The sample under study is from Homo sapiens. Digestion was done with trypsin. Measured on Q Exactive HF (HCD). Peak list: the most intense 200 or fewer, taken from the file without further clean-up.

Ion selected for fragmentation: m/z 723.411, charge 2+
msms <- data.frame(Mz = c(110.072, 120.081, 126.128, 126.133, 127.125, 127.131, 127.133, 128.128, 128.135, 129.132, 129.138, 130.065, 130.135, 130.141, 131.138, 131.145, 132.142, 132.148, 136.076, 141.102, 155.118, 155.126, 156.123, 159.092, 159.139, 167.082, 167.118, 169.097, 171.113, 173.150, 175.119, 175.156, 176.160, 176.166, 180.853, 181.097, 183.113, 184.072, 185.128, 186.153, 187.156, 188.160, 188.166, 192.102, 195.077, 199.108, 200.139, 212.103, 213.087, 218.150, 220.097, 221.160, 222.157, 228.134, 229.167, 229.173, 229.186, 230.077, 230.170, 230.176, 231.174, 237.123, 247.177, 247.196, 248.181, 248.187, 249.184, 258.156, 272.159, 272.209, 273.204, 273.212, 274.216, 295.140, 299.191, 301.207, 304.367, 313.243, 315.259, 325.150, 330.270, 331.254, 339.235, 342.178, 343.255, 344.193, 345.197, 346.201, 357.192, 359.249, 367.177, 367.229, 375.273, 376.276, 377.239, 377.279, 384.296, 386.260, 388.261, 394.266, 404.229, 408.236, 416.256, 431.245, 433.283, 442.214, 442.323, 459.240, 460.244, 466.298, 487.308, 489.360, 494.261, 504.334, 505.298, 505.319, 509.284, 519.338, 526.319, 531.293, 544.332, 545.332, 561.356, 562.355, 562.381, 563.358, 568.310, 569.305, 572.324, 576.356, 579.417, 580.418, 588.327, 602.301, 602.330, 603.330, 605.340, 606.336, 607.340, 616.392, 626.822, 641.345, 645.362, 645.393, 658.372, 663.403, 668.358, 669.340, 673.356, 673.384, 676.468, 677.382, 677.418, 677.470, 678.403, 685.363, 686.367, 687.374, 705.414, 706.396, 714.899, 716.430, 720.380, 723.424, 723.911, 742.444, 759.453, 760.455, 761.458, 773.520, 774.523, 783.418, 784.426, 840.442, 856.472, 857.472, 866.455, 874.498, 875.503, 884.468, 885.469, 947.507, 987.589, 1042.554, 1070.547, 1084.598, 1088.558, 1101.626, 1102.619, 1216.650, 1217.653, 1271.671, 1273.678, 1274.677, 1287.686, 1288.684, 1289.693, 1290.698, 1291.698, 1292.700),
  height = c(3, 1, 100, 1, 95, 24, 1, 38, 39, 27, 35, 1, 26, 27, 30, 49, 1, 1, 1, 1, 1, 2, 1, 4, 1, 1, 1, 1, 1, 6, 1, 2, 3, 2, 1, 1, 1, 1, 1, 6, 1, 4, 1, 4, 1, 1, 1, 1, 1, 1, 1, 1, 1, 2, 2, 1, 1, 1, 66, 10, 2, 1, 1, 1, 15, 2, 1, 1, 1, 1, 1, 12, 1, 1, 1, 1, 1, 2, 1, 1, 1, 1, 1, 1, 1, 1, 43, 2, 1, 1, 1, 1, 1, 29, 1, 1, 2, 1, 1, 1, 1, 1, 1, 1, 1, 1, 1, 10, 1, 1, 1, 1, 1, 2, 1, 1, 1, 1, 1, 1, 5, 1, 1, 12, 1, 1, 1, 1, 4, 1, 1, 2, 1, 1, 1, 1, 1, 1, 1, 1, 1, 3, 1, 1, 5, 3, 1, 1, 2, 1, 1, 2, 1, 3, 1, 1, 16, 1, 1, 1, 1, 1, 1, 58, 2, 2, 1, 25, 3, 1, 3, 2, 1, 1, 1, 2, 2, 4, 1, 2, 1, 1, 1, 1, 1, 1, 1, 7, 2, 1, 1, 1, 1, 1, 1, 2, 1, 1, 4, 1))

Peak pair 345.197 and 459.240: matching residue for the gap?
Observed 114.043, residue mass 114.043, matched to asparagine (N).

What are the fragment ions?
376.276 (y1 +K[TMT6plex]) | 562.355 (y2 +W) | 663.403 (y3 +T) | 760.455 (y4 +P) | 874.498 (y5 +N) | 987.589 (y6 +L) | 1101.626 (y7 +N) | 345.197 (b1 +[TMT6plex]-N[Deamidated]) | 459.240 (b2 +N) | 572.324 (b3 +L) | 686.367 (b4 +N) | 783.418 (b5 +P) | 884.468 (b6 +T) | 1070.547 (b7 +W) | 359.249 (y1-17) | 645.393 (y3-18) | 742.444 (y4-18) | 857.472 (y5-17) | 1084.598 (y7-17) | 442.214 (b2-17) | 668.358 (b4-18) | 669.340 (b4-17) | 866.455 (b6-18) | 431.245 (a2) | 544.332 (a3) | 658.372 (a4) | 856.472 (a6) | 1042.554 (a7) | 714.899 (precursor-17^2+) | 171.113 (internal PT-28) | 181.097 (internal PT-18) | 199.108 (internal PT) | 200.139 (internal NL-28) | 212.103 (internal NP) | 228.134 (internal NL) | 342.178 (internal NLN) | 159.092 (imm W) | 230.170 (intact tag) | 126.128 (reporter) | 126.133 (reporter) | 127.125 (reporter) | 127.131 (reporter) | 127.133 (reporter) | 128.128 (reporter) | 128.135 (reporter) | 129.132 (reporter) | 129.138 (reporter) | 130.135 (reporter) | 130.141 (reporter) | 131.138 (reporter) | 131.145 (reporter) | 132.142 (reporter iso1) | 132.148 (reporter iso1) | 231.174 (intact tag iso1) | 346.201 (b1 iso1) | 377.279 (y1 iso1) | 460.244 (b2 iso1) | 545.332 (a3 iso1) | 563.358 (y2 iso1) | 687.374 (b4 iso1) | 761.458 (y4 iso1) | 784.426 (b5 iso1) | 875.503 (y5 iso1) | 885.469 (b6 iso1)

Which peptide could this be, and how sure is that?
[TMT6plex]-N[Deamidated]NLNPTWK[TMT6plex] - 0.99

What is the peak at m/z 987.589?
The m/z 987.589 peak is y6, meaning the last 6 residues (LNPTWK), charge 1+.

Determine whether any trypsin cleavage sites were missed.
No.

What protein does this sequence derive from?
Copine-1 (CPNE1, Q99829), residues 183 to 190.